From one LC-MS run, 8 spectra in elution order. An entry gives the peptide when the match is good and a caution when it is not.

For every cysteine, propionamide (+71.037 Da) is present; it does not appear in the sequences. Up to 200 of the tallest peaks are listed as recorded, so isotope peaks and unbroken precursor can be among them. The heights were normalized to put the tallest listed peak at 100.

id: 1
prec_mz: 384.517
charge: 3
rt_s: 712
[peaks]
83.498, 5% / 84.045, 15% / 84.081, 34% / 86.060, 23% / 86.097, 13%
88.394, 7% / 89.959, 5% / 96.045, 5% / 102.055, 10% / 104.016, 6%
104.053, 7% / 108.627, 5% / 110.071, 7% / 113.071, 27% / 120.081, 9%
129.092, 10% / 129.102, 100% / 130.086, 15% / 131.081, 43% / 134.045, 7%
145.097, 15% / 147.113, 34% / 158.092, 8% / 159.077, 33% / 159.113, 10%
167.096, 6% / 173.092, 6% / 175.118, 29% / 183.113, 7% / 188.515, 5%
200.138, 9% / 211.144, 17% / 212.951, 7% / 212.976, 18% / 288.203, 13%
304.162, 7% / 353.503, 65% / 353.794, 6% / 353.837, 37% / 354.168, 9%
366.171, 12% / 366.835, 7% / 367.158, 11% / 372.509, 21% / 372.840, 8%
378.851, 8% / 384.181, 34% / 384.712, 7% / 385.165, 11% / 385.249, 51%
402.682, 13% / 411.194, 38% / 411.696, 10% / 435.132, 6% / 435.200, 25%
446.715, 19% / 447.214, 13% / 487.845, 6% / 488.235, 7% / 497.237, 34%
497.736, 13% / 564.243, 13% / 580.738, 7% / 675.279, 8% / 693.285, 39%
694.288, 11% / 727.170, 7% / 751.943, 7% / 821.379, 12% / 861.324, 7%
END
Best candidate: not identified
Observed mass: 1150.529 Da

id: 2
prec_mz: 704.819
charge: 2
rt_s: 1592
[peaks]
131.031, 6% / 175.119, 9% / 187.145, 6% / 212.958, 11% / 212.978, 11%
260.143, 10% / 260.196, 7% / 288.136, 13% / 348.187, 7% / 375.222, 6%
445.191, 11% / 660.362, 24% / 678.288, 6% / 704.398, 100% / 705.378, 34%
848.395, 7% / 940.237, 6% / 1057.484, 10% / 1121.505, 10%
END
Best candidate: LCGDTGLNNM(+15.99)QR, probability 80%
Observed mass: 1407.623 Da
Matched peaks: 175.119 [y1], 260.143 [a2], 288.136 [b2], 678.288 [y5], 848.395 [y7], 1121.505 [y10]

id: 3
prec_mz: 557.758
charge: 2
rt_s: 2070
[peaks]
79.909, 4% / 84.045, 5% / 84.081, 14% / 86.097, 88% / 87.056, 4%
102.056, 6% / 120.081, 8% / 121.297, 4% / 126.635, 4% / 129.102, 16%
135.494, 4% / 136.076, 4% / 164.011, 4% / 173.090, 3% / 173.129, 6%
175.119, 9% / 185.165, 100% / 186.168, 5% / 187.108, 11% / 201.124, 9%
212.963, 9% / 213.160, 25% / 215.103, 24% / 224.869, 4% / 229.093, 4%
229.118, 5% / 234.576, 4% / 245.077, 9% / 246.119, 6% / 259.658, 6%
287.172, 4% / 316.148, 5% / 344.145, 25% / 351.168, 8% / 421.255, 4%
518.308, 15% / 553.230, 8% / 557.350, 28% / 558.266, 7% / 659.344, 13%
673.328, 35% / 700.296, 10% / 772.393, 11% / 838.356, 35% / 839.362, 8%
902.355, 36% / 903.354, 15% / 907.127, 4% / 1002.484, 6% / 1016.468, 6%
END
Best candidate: unassigned
Observed mass: 1113.501 Da

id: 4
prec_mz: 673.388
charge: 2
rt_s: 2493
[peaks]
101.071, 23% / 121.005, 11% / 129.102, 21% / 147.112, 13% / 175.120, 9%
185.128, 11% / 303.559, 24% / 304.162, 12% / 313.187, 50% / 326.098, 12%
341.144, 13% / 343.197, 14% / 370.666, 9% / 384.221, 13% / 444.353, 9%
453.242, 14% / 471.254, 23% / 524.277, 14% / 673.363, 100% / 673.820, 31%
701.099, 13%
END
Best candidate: unassigned
Observed mass: 1344.761 Da

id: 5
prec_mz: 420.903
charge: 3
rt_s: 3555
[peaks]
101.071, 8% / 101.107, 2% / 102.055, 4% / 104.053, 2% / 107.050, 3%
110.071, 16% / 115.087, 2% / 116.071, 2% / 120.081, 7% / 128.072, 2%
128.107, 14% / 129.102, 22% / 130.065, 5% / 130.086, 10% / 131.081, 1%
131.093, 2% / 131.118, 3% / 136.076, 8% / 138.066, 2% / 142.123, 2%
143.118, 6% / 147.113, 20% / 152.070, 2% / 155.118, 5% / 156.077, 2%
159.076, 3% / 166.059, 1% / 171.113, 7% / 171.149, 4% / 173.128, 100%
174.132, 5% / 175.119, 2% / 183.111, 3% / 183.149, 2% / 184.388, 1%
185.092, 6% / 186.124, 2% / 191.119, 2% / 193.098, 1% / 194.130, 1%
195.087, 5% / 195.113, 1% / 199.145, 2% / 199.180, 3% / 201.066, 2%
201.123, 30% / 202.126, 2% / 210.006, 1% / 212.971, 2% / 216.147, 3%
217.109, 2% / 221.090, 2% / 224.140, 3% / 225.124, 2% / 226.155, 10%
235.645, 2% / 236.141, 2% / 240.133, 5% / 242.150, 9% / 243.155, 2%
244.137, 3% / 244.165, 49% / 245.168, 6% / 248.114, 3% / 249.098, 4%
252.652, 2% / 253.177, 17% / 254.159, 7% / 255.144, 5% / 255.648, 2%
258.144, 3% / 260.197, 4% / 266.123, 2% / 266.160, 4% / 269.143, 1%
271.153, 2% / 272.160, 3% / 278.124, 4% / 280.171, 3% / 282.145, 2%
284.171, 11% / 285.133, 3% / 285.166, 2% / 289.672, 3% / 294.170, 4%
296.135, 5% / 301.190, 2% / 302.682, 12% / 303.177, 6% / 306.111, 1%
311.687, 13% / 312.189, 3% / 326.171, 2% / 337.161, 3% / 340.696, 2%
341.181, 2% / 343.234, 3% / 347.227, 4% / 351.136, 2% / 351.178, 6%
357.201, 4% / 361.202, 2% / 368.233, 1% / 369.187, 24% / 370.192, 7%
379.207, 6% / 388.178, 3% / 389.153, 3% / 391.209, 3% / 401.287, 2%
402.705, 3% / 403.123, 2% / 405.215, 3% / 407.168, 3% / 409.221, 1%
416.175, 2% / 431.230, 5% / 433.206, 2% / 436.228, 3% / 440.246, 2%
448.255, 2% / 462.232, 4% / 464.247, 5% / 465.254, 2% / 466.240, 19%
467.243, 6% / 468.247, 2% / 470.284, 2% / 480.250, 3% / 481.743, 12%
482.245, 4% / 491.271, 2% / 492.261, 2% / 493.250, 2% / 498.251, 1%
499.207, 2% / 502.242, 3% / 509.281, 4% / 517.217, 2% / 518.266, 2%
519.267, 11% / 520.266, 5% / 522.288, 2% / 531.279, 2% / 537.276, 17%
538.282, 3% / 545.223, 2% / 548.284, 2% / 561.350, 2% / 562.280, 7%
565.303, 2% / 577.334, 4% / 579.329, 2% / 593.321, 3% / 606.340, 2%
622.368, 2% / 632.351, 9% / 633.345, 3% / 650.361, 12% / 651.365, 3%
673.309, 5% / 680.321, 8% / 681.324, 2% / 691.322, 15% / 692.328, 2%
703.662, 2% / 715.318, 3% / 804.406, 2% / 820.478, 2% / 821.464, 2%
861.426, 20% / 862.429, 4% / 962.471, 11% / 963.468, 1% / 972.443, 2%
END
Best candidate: none found
Observed mass: 1259.687 Da
Seems to contain ions of: TVVTGIEMFHK [z=3] - 147.113 [y1], 201.123 [b2], 284.171 [y2], 562.280 [y4], 691.322 [y5], 804.406 [y6], 861.426 [y7], 962.471 [y8]

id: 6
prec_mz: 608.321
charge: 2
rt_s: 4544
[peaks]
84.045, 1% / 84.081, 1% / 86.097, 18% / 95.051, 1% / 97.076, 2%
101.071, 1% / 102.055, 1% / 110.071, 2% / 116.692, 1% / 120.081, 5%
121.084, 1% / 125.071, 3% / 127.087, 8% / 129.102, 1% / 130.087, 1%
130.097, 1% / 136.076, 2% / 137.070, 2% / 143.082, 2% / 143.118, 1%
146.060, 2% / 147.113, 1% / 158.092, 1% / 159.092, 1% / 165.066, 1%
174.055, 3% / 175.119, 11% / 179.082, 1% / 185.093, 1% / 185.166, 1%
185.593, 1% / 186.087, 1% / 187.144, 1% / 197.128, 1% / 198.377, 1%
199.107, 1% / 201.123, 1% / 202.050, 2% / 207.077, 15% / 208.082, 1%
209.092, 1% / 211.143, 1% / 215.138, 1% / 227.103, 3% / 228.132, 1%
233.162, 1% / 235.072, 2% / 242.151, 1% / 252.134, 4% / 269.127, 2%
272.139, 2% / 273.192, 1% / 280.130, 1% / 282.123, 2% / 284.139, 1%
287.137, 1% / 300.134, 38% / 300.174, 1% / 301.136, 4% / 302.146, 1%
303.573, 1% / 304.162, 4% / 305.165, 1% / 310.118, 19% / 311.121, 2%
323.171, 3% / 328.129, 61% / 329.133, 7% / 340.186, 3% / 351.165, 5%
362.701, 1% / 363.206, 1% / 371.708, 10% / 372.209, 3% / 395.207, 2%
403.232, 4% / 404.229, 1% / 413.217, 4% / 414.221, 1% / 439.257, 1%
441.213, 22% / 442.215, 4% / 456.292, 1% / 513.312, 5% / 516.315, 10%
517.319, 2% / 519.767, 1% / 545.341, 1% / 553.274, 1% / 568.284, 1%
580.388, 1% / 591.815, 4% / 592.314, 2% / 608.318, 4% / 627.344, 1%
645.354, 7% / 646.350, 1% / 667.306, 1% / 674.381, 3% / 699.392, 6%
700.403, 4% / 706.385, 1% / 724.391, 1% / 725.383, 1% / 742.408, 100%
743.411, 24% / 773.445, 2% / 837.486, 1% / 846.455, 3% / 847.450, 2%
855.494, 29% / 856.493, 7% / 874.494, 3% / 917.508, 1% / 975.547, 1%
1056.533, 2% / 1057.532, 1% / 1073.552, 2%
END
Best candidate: EPAAFWGPLAR selected as M+1, probability 80%
Observed mass: 1214.627 Da (M+1 peak)
Matched peaks: 84.045 [immonium E-H2O], 86.097 [immonium L/I], 102.055 [a1], 120.081 [immonium F], 121.084 [immonium F+i], 158.092 [y1-NH3], 159.092 [immonium W], 175.119 [y1], 199.107 [a2], 209.092 [b2-H2O], 227.103 [b2], 280.130 [b3-H2O], 351.165 [b4-H2O], 456.292 [y4], 513.312 [y5], 699.392 [y6], 846.455 [y7], 917.508 [y8]

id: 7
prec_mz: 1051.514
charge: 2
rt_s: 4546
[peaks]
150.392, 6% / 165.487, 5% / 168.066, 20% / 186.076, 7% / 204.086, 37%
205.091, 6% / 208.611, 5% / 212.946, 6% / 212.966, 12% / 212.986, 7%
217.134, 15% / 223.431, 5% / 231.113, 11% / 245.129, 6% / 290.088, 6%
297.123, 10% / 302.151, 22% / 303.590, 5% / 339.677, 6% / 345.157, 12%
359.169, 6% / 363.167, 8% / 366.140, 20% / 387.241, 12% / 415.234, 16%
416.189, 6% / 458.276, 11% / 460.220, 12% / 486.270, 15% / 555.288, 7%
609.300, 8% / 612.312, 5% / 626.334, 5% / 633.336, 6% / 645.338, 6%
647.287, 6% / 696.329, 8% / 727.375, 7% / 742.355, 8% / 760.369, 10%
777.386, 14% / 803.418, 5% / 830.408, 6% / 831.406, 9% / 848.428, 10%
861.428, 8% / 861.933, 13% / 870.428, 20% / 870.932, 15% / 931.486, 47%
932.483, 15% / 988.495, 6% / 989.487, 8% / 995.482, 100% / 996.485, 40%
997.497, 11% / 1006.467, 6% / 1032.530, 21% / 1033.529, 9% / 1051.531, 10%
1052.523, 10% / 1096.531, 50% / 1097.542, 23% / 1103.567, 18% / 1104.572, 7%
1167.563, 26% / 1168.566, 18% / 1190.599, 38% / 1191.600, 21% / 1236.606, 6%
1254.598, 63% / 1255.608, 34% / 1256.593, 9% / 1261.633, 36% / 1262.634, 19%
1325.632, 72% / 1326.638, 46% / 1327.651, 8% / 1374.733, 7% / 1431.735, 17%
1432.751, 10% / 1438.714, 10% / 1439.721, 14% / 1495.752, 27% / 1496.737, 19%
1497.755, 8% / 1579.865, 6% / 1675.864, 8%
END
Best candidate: FTNPFGLASATPTTSSSM(+15.99)IR, probability 99%
Molecular formula: C91H144N24O31S | Observed mass: 2101.013 Da
Matched peaks: 217.134 [int PF-CO], 231.113 [b2-H2O], 245.129 [int PF], 302.151 [int PFG], 345.157 [b3-H2O], 359.169 [int NPF], 363.167 [b3], 415.234 [int PFGL], 416.189 [int NPFG], 460.220 [b4], 486.270 [int PFGLA], 609.300 [y5], 647.287 [b6-NH3], 696.329 [y6], 760.369 [b7-NH3], 777.386 [b7], 830.408 [b8-H2O], 831.406 [b8-NH3], 848.428 [b8], 861.428 [y17-H2O²⁺], 861.933 [y17-NH3²⁺], 870.428 [y17²⁺], 870.932 [y17²⁺+i], 931.486 [y9-CH4SO], 932.483 [y9-CH4SO+i], 988.495 [b10-H2O], 989.487 [b10-NH3], 995.482 [y9], 996.485 [y9+i], 997.497 [y9+2i], 1032.530 [y10-CH4SO], 1033.529 [y10-CH4SO+i], 1096.531 [y10], 1097.542 [y10+i], 1103.567 [y11-CH4SO], 1104.572 [y11-CH4SO+i], 1167.563 [y11], 1168.566 [y11+i], 1190.599 [y12-CH4SO], 1191.600 [y12-CH4SO+i], 1236.606 [y12-H2O], 1254.598 [y12], 1255.608 [y12+i], 1261.633 [y13-CH4SO], 1262.634 [y13-CH4SO+i], 1325.632 [y13], 1326.638 [y13+i], 1327.651 [y13+2i], 1431.735 [y15-CH4SO], 1438.714 [y14], 1439.721 [y14+i], 1495.752 [y15], 1675.864 [y17-CH4SO]

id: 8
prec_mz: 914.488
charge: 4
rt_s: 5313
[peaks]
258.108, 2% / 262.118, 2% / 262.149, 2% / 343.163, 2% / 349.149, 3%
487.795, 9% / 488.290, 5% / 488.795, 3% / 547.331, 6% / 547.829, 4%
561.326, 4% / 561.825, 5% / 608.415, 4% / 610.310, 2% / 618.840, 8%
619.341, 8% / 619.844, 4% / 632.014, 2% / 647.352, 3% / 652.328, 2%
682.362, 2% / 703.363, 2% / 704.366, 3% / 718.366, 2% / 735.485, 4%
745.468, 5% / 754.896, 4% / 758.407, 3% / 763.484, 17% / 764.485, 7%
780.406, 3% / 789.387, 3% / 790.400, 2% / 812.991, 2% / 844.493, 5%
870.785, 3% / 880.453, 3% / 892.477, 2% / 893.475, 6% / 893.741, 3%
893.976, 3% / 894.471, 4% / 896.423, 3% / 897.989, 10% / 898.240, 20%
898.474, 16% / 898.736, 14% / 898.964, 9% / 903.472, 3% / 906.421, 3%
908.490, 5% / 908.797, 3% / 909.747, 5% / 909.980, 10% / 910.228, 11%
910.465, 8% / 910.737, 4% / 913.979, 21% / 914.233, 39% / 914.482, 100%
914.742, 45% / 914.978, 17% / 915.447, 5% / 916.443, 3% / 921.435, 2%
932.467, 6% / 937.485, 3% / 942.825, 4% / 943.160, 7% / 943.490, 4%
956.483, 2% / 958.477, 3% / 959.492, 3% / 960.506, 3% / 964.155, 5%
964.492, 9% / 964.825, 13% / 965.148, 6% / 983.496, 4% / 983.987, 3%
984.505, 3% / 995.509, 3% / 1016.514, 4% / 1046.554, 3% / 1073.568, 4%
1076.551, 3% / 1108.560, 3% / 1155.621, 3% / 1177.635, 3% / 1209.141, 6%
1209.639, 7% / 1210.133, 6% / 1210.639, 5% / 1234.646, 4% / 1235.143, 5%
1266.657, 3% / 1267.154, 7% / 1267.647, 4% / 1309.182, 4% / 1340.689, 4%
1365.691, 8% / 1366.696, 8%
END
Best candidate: unidentified
Observed mass: 3653.923 Da

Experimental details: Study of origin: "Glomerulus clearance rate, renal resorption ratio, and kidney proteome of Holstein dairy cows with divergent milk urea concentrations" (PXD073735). Organism of origin: Bos taurus. Sample conditions: strain: German Holstein; material: kidney cortex and medulla; medium: total mixed ration, 15% crude protein. The digest was prepared with trypsin. The mass spectrometer used for acquisition was Q Exactive HF.